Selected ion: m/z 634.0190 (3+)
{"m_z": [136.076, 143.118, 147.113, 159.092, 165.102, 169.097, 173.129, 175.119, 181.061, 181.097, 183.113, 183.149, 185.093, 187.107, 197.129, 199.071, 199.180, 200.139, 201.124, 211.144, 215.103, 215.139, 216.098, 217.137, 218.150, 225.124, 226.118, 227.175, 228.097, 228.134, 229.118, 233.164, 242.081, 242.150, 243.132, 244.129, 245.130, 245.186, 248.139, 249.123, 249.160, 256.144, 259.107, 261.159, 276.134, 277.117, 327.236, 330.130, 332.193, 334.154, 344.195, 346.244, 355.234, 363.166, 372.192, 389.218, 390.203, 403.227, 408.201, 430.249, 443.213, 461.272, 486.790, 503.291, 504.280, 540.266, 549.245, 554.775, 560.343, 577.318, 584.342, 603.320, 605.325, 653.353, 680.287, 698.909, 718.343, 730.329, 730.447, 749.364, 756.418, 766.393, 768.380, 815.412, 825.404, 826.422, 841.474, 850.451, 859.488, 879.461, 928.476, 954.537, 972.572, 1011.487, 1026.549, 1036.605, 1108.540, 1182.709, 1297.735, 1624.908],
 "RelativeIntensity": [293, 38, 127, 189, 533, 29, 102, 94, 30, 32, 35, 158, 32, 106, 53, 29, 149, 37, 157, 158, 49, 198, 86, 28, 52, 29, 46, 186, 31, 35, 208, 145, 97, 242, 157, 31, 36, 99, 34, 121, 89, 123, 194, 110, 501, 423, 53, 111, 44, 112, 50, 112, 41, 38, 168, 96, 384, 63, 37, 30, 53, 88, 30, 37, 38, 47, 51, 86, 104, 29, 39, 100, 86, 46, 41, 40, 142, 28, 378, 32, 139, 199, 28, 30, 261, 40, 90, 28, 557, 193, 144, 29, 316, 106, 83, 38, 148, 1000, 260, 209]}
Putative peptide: FQIDVDPLIEGLVDKAK, probability 0.99
Mods: none
Chemical formula: C87H142N20O27
Theoretical neutral mass: 1899.0353 Da
Intensity explained: 55%
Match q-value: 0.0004
Protein match: Uncharacterized protein (NEMVEDRAFT_v1g171940, A7SLQ1)
Position in protein: 347-363
Observed mass: 1899.035 Da
Residues the ladder does not order: F1-Q2, P7-L8, G11-L12
Peak assignments: 1182.709: y11, 859.488: y8, 276.134: b2, 730.447: y7, 972.572: y9, 1297.735: y12, 242.150: internal QI, 1624.908: y15, 229.118: internal ID, 215.139: internal IE-CO, 259.107: b2-NH3, 227.175: internal LI, 372.192: b3-NH3, 183.149: internal PL-CO, 211.144: internal PL, 201.124: y2-NH3, 243.132: internal IE, 199.180: internal LI-CO, 928.476: b8, 718.343: b6, 756.418: y14 2+, 147.113: y1, 346.244: y3, 330.130: internal DVD, 187.107: internal DV-CO, 560.343: y5, 389.218: b3, 841.474: y8-H2O, 461.272: y4, 443.213: internal IDVD, 218.150: y2, 215.103: internal DV, 698.909: y13 2+, 200.139: y2-H2O, 248.139: a2, 244.129: internal DK, 486.790: y9 2+, 430.249: y8 2+, 225.124: internal IE-H2O

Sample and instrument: Sampled organism(s): Nematostella vectensis. The protease used was trypsin. MS used: Q Exactive. The peak lists were processed by MaxQuant, which moves fragments of known charge to their 1+ m/z.